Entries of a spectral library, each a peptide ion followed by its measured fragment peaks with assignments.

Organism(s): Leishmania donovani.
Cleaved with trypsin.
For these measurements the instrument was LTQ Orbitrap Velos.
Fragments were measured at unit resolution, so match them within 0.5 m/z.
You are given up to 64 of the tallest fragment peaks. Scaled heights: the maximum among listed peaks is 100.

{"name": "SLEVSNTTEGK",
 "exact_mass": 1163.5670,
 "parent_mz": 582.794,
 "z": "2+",
 "mz_values": [173.05,176.12,181.01,199.03,201.15,209.25,217.02,231.09,242.07,244.09,248.14,249.13,263.17,270.20,278.14,288.04,315.32,322.80,330.15,333.30,341.13,358.18,378.18,383.09,401.27,403.13,409.21,415.26,429.27,434.19,436.26,440.41,450.37,459.19,467.25,468.61,478.27,480.14,512.20,516.26,520.34,530.76,535.24,537.27,547.27,548.32,554.33,649.38,687.37,705.26,731.32,736.31,785.33,820.55,824.40,835.44,836.37,921.43,946.51,961.46,964.46,968.45,1115.61,1125.59],
 "intensity_values": [37.4,9.3,10.5,16.4,33.1,17.9,10.1,7.9,9.4,10.3,10.2,11.3,8.1,6.8,7.2,8.2,7.7,8.3,21.8,10.5,8.7,12.9,7.6,7.1,11.5,10.5,8.5,7.4,26.5,13.5,13.7,12.3,9.4,12.0,8.5,7.8,17.0,7.3,13.0,9.4,12.6,8.9,28.1,16.3,9.1,11.4,23.3,35.5,41.2,7.2,8.0,74.8,8.0,7.7,34.8,64.4,8.6,6.8,10.2,10.5,100.0,6.7,8.1,11.1],
 "ion": ["a2","","","","b2","","","","","","","","","","","","","","b3","y3","","","","","a4","","","","b4","y4","","","","","","","","","","b5","","","y5","","","","","y6","","","b7","y7","","","","y8","y8+i","","","b9","y9","","",""]}
Est. probability: 99%

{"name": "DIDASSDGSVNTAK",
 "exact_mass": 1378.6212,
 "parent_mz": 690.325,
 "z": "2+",
 "mz_values": [201.04,216.09,228.44,229.12,255.92,274.05,298.11,300.03,302.98,319.10,344.13,358.34,370.21,384.25,387.15,389.16,398.17,413.14,415.17,417.15,431.13,433.25,455.17,457.22,479.15,484.18,488.31,502.21,509.53,512.15,515.18,532.25,566.45,574.18,576.35,586.29,619.35,646.34,654.68,659.34,704.35,761.41,791.42,820.42,831.35,848.38,861.36,878.47,893.38,912.39,919.50,930.34,947.38,949.25,965.41,966.54,1036.42,1053.47,1061.53,1078.26,1133.55,1151.46,1162.55,1233.78],
 "intensity_values": [22.7,6.6,11.3,43.7,9.2,6.6,7.8,7.9,6.7,14.1,29.5,6.3,6.2,8.3,8.3,7.6,7.3,11.1,61.7,6.9,9.9,33.1,6.2,10.0,11.1,24.0,12.8,30.8,7.4,8.6,9.3,14.5,8.0,6.7,10.4,17.3,24.2,8.5,9.3,6.4,21.3,7.7,49.3,10.3,6.5,6.2,8.9,71.7,5.8,19.5,8.3,10.1,32.7,9.8,100.0,10.1,8.7,5.6,8.3,9.7,17.5,33.6,6.3,5.5],
 "ion": ["a2 or y2-17","","","b2","","","","","","y3","b3","","","","a4","","b4-17","","b4","","","y4","","","","b5-18","","b5","","","y5-17","y5","","","y12^2","","y6","","","y7-17","b7","b8","y8","","","b9","y9-17","y9","","","","","b10","","y10","y10+i","y11","","b11","","y12-18","y12","b12",""]}
Est. probability: 99%